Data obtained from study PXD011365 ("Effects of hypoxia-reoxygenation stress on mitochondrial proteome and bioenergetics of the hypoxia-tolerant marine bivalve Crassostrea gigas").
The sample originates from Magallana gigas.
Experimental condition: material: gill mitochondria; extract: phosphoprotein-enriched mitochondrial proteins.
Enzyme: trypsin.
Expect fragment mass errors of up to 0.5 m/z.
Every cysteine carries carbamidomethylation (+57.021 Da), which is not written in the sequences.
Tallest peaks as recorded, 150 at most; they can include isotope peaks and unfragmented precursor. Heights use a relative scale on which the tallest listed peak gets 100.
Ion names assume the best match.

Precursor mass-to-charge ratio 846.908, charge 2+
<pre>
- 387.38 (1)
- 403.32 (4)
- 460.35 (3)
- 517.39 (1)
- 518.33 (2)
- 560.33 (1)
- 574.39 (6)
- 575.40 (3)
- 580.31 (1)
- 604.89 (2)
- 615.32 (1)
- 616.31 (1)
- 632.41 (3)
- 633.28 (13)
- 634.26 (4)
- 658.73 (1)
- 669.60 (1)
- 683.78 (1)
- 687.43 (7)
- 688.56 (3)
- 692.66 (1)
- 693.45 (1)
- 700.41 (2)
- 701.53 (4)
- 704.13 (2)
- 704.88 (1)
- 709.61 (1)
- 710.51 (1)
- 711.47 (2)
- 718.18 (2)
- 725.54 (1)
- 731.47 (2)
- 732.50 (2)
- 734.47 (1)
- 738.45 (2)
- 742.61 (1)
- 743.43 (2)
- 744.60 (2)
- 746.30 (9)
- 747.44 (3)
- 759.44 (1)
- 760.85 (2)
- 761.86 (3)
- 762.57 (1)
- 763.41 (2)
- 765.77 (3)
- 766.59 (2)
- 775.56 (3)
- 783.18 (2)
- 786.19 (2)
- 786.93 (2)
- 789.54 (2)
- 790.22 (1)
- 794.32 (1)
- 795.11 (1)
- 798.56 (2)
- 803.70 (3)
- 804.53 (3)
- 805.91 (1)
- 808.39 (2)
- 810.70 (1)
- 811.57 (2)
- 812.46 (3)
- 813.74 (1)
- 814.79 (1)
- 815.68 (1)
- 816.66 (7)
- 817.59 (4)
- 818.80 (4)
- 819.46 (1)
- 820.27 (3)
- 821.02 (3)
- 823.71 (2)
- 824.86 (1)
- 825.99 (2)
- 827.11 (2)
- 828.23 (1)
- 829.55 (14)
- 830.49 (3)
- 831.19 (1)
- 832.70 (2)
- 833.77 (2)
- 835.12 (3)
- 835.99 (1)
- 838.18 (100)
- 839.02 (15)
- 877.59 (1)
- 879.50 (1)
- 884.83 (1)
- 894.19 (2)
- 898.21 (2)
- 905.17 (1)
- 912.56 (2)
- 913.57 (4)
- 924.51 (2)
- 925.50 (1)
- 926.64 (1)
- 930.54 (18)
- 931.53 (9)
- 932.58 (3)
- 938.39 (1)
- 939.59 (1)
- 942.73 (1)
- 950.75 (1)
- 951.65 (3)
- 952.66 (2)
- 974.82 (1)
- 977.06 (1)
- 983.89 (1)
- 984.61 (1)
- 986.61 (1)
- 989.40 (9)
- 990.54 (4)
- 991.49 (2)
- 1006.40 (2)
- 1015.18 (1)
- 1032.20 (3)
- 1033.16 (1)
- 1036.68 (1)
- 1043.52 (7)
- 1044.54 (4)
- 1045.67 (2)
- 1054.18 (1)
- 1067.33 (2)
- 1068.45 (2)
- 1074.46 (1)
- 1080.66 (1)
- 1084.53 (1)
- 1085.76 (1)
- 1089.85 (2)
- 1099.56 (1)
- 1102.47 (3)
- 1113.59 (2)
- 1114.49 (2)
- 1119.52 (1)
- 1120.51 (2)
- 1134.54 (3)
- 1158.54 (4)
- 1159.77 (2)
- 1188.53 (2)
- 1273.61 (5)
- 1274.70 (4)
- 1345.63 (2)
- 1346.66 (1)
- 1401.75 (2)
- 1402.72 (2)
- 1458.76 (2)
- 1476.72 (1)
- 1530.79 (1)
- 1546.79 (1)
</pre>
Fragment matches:
- 838.18: prec-H2O++
- 930.54: y8
- 633.28: b5-NH3
- 989.40: b8-NH3
- 931.53: y8 isotope
- 746.30: b6-NH3
- 687.43: y6
- 1043.52: y9
- 574.39: y5
- 1273.61: y11
- 1158.54: y10
- 913.57: y8-NH3
- 634.26: b5-NH3 isotope
- 403.32: b3-NH3
- 1274.70: y11 isotope
- 990.54: b8-NH3 isotope
- 1044.54: y9 isotope
- 1102.47: b9-NH3
- 575.40: y5 isotope
- 460.35: y4
- 688.56: y6 isotope
- 747.44: b6-NH3 isotope
- 1401.75: y12
- 518.33: b4-NH3
- 912.56: y8-H2O
- 1006.40: b8
- 763.41: b6
- 1402.72: y12 isotope
Best candidate: QYQDDINELNEIAK, very high
Modifications: none; Theoretical neutral mass: 1691.8002 Da; Share of listed intensity explained: 49%; Bonds covered: 8 of 13; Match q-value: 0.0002; Precursor neutral mass: 1691.801 Da